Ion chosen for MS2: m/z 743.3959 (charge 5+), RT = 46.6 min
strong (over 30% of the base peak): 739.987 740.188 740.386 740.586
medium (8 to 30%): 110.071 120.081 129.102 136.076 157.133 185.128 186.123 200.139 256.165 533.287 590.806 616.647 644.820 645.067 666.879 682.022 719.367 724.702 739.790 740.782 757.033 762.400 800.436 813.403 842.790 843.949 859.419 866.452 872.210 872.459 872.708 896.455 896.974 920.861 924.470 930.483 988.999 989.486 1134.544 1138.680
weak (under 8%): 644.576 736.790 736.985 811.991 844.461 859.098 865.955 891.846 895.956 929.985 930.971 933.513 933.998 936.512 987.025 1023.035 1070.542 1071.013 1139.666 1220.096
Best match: QVAARPLAFLAHGLGAYEGPELRDAKDFWNMLR
Match confidence: highly likely
Modifications: none | Monoisotopic mass: 3711.9096 Da | Precursor error: +9.0 ppm | Explained intensity: 56% | Bond coverage: 10 of 32 | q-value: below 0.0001 | Protein match: DNA ligase (ligA, B2UL69) | Protein positions: 260-292
Assignments: imm. H at 110.071, imm. F at 120.081, imm. Y at 136.076, a2+ at 200.139, y4+ at 533.287, y9++ at 590.806, y15+++ at 616.647, b13++ at 666.879, y5+ at 719.367, p-H2O^5 at 739.790, p-NH3^5 at 739.987, p-NH3^5 isotope at 740.188, p-NH3^5 2nd isotope at 740.386, p-NH3^5 3rd isotope at 740.586, y21+++ at 813.403, y22+++ at 859.098, y14++ at 895.956, y14++ isotope at 896.455, y15++ at 924.470, b18++ at 933.513, y16++ at 988.999, y19++ at 1134.544, b11+ at 1138.680

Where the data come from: The biological material was derived from Akkermansia muciniphila ATCC BAA-835. Conditions of this sample: strain: MucT (ATCC BAA-835); material: cells; medium: basal medium; treatment: vehicle control; time: 12 h. Proteins were cut into peptides with trypsin. Acquired on Orbitrap Exploris 480 with HCD.